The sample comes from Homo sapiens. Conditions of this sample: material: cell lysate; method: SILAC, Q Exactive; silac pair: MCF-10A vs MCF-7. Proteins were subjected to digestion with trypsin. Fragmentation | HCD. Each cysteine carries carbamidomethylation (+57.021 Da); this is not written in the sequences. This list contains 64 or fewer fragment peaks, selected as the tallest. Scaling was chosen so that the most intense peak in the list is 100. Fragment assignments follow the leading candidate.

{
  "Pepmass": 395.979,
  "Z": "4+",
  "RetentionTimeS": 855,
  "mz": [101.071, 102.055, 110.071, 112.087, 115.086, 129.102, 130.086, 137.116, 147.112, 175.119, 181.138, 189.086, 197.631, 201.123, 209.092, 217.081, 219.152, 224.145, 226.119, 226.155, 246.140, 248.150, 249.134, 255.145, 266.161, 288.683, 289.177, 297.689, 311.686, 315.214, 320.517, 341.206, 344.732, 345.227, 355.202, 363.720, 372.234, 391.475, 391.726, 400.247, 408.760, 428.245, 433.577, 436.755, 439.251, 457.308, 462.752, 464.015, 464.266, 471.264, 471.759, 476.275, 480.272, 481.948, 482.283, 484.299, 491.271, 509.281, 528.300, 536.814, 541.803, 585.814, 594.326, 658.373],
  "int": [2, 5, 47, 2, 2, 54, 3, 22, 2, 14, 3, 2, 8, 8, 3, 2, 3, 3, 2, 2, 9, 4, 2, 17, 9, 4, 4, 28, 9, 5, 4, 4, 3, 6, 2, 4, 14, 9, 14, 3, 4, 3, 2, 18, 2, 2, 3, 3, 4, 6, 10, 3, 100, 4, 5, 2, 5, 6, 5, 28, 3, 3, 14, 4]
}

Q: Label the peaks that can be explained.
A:
y1+ 175.119
y3+ 345.227
y5++ 315.214
y6++ 372.234
y7++ 436.755
y8++ 480.272
y8+++ 320.517
y9++ 536.814
y10++ 594.326
y11++ 658.373
y11+++ 439.251
y12+++ 481.948
b2+ 266.161
b3++ 197.631
b4+ 509.281
b4++ 255.145
b5++ 311.686
b6++ 355.202
y4-NH3+ 484.299
y6-NH3++ 363.720
y7-NH3++ 428.245
y8-H2O++ 471.264
y8-NH3++ 471.759
y9-NH3++ 528.300
y10-NH3++ 585.814
b2-H2O+ 248.150
b2-NH3+ 249.134
b4-H2O+ 491.271
b4-H2O++ 246.140
p-H2O++++ 391.475
p-NH3++++ 391.726
int SE-CO 189.086
int IS 201.123
int SE 217.081
Imm-E 102.055
Imm-H 110.071
Imm-R-NH3 112.087
y12+++ isotope 482.283

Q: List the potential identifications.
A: HKKDISENKRAVR - secure

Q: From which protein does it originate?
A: Heat shock cognate 71 kDa protein (HSPA8, P11142), residues 249 to 261.

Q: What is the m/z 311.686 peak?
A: m/z: 311.686 | Ion: b5++ | Description: the first 5 residues (HKKDI), charge 2+

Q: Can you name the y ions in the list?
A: y1, y3, y5, y6, y7, y8, y9, y10, y11 and y12.

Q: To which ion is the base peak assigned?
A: m/z 480.272 represents y8++, namely the last 8 residues (SENKRAVR), charge 2+.